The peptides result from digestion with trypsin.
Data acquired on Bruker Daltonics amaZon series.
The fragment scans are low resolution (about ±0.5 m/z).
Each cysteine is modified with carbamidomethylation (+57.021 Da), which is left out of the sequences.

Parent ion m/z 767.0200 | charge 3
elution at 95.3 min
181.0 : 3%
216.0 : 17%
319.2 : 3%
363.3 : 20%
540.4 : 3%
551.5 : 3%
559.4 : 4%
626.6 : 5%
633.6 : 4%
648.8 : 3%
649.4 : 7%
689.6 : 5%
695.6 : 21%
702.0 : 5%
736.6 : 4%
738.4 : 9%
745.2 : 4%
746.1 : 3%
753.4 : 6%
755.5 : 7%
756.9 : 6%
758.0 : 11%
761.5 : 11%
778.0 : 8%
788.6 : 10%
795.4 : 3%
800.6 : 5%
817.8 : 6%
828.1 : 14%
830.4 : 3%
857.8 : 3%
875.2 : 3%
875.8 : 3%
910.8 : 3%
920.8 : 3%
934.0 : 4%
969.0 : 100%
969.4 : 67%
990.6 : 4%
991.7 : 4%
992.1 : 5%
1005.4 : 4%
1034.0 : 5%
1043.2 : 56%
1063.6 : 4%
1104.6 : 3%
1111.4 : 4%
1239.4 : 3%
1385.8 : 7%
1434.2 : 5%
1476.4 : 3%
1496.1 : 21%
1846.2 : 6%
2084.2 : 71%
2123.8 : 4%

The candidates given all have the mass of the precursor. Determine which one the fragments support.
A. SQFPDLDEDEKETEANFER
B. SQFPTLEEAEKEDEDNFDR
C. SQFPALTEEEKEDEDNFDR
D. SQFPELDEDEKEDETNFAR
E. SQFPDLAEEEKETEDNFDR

Option C. The matched b and y ions number 6 for A, 14 for B, 16 for C, 7 for D and 11 for E.

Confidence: 0.99
Assigned peaks: 216.0 [b2], 363.3 [b3], 551.5 [y4], 648.8 [y10²⁺], 695.6 [b12²⁺ or y17³⁺], 738.4 [y18³⁺], 778.0 [y12²⁺], 795.4 [y6], 817.8 [b14²⁺], 828.1 [y13²⁺], 875.2 [b15²⁺], 920.8 [y15²⁺], 969.0 [y16²⁺], 1005.4 [b17²⁺], 2084.2 [y17]